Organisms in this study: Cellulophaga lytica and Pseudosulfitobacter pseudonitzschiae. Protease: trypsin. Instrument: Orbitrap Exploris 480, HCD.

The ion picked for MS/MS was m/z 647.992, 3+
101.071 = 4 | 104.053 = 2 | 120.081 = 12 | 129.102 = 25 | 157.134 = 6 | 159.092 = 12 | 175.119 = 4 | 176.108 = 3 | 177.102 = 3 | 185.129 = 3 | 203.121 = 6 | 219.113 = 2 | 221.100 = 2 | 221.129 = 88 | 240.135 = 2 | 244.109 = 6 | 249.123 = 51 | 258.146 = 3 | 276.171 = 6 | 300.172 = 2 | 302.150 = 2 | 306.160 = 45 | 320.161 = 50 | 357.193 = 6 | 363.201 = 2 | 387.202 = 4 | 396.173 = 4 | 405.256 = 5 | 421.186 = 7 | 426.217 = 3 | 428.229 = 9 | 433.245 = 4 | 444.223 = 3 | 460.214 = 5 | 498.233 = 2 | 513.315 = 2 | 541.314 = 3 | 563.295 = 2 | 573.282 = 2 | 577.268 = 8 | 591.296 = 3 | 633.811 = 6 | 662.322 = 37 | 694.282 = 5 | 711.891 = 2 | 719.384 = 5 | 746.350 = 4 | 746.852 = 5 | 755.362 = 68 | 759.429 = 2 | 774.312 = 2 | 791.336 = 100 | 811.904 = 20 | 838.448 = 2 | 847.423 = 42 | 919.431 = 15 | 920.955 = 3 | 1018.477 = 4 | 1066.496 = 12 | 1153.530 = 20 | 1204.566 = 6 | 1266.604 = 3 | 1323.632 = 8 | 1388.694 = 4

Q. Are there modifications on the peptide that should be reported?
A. Nope.

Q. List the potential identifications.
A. TFAIWGLSFKPGTDDMR (confidence 99%)

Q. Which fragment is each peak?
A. y1 (175.119), y2 (306.160), y3 (421.186), y6 (694.282), y7 (791.336), y7²⁺ (396.173), y8 (919.431), y8²⁺ (460.214), y9 (1066.496), y10 (1153.530), y10²⁺ (577.268), y11 (1266.604), y11²⁺ (633.811), y12 (1323.632), y12²⁺ (662.322), y13²⁺ (755.362), y14²⁺ (811.904), y15²⁺ (847.423), y16²⁺ (920.955), b2 (249.123), b3 (320.161), b4 (433.245), y7-NH3 (774.312), y13-H2O²⁺ (746.350), y13-NH3²⁺ (746.852), b3-H2O (302.150), a2 (221.129), int AI-CO (157.134), int AI (185.129), int FA (219.113), int GLS-H2O (240.135), int WG (244.109), int GLS (258.146), int FK (276.171), int IW (300.172), int IWG (357.193), int SFK (363.201), int AIWG (428.229), int WGLS (444.223), immonium M (104.053), immonium F (120.081), immonium W (159.092)

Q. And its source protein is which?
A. UDP-glucose 6-dehydrogenase (Celly_2639, F0R9W1, Cellulophaga lytica), residues 319 to 335.

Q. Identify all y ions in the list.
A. y1, y2, y3, y6, y7, y8, y9, y10, y11, y12, y13, y14, y15 and y16.

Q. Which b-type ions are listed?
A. b2, b3 and b4.

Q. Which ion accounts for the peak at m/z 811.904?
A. The ion y14²⁺ accounts for m/z 811.904: the last 14 residues (IWGLSFKPGTDDMR), charge 2+.